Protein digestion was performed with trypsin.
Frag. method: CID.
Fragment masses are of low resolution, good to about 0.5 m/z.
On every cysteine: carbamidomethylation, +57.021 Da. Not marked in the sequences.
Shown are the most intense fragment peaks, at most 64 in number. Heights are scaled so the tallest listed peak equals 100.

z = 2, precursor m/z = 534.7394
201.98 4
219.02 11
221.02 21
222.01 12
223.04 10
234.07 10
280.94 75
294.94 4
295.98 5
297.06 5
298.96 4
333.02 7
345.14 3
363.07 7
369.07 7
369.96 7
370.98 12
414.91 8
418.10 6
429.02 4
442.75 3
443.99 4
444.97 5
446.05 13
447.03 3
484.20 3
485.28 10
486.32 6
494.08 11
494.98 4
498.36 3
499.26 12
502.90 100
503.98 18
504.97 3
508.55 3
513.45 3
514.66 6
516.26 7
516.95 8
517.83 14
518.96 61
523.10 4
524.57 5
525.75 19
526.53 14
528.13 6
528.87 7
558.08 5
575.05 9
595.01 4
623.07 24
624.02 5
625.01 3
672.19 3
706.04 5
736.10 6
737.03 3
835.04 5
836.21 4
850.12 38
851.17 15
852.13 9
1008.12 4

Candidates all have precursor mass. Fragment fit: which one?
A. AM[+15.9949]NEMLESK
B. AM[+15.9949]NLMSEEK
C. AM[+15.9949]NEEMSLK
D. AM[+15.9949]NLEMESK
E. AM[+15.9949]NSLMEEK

Selected: D, AM[+15.9949]NLEMESK. Matched b and y fragment ions: 10 for A, 8 for B, 6 for C, 14 for D and 6 for E.

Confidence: confident, 99%
Fragment matches:
m/z 234.07: y2 +SK
m/z 363.07: y3 +E
m/z 494.08: y4 +M
m/z 623.07: y5 +E
m/z 736.10: y6 +L
m/z 850.12: y7 +N
m/z 499.26: y8 2+ +M[+15.9949]
m/z 219.02: b2 +AM[+15.9949]
m/z 333.02: b3 +N
m/z 446.05: b4 +L
m/z 575.05: b5 +E
m/z 706.04: b6 +M
m/z 345.14: y3-H2O
m/z 429.02: b4-NH3
m/z 558.08: b5-NH3
m/z 525.75: precursor-H2O 2+
m/z 447.03: b4 isotope
m/z 494.98: y4 isotope
m/z 624.02: y5 isotope
m/z 737.03: y6 isotope
m/z 851.17: y7 isotope